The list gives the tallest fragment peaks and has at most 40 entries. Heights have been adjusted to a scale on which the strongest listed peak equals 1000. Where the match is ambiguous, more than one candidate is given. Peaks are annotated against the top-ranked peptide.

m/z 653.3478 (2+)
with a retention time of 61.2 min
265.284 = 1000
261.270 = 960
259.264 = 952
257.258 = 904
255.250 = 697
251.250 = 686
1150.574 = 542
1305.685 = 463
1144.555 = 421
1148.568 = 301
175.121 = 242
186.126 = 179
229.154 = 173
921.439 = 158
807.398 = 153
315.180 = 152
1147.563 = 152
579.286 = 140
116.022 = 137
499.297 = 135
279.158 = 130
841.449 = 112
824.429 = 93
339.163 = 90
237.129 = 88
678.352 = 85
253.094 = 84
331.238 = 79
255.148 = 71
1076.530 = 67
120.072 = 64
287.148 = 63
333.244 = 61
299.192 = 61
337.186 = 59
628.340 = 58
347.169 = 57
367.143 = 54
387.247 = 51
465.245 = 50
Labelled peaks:
175.12: y1 +R
499.30: y4 +NLP
628.34: y5 +E
841.45: y7 +NV
465.25: b1 +(tmtpro)-C(cam)
579.29: b2 +N
678.35: b3 +V
807.40: b4 +E
921.44: b5 +N
824.43: y7-NH3
1305.69: precursor
Possible peptides:
* (tmtpro)-C(cam)NVENLPR | fairly high, 90%
Modified residues: a TMTpro tag on the N-terminus and carbamidomethylation on C1; Chemical formula: C48[13C]7H93N15[15N]2O17S; Calculated monoisotopic mass: 1304.6832 Da; Error: -1.6 ppm; Matched intensity: 17%; Bond coverage: 6 of 7; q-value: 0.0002; Observed mass: 1304.681 Da

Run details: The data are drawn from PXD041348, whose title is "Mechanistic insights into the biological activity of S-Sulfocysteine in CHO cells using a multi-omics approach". The biological source of the sample is Cricetulus griseus. The sample: run type: fraction series; strain: CHO-K1 GS; material: cells; extract: tryptic peptides, high pH reversed-phase fraction; fraction: fraction 2. Proteolysis: trypsin. The measurements were made on timsTOF Pro.